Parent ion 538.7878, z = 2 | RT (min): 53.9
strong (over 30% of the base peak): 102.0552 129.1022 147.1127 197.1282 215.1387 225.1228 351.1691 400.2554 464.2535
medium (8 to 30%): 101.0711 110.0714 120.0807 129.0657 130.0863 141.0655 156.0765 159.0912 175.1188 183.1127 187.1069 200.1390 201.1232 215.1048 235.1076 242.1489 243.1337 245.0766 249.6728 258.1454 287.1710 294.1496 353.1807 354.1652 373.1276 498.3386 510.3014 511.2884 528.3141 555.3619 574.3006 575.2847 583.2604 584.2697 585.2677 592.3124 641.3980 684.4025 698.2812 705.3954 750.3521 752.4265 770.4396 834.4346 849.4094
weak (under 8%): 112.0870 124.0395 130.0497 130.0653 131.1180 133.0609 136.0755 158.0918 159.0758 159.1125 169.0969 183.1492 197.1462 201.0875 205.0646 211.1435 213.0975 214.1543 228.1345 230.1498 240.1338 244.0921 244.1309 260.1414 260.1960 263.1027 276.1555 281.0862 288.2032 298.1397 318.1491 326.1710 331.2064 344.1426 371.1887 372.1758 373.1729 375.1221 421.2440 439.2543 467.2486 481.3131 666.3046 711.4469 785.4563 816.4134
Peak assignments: 147.1127 y1; 294.1496 y2; 351.1691 y3; 464.2535 y4; 592.3124 y5; 705.3954 y6; 834.4346 y7; 243.1337 b2; 372.1758 b3; 129.1022 y1-H2O; 130.0863 y1-NH3; 230.1498 y2-CH4SO; 287.1710 y3-CH4SO; 400.2554 y4-CH4SO; 528.3141 y5-CH4SO; 575.2847 y5-NH3; 641.3980 y6-CH4SO; 770.4396 y7-CH4SO; 225.1228 b2-H2O; 354.1652 b3-H2O; 467.2486 b4-H2O; 102.0552 a1; 215.1387 a2; 318.1491 int. IGM(+15.99); 101.0711 imm(Q)
Candidate peptides:
- ELELQIGM(+15.99)K [0.99]
Modifications: oxidation on M8 | Intensity explained: 49% | Backbone bonds with an ion: 7 of 8 | Protein match: RUN and FYVE domain-containing protein 1 (RUFY1, Q96T51) | Location: 420-428 | Stretches of unproven order: E1-L2

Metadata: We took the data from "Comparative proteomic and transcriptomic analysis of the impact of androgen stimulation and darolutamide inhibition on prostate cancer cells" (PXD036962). Sample origin: Homo sapiens. VCaP cells lysed in 5% SDS, trypsin digestion (S-trap), high-pH reverse phase fractionation into 6 fractions, 2 h nanoLC-MS/MS on Q Exactive Plus, label-free quantification with MaxQuant. The sample: strain: VCaP; material: prostate cancer cell line. Protease for the digest: trypsin. The mass spectrometer used was Q Exactive Plus, with HCD as the fragmentation method.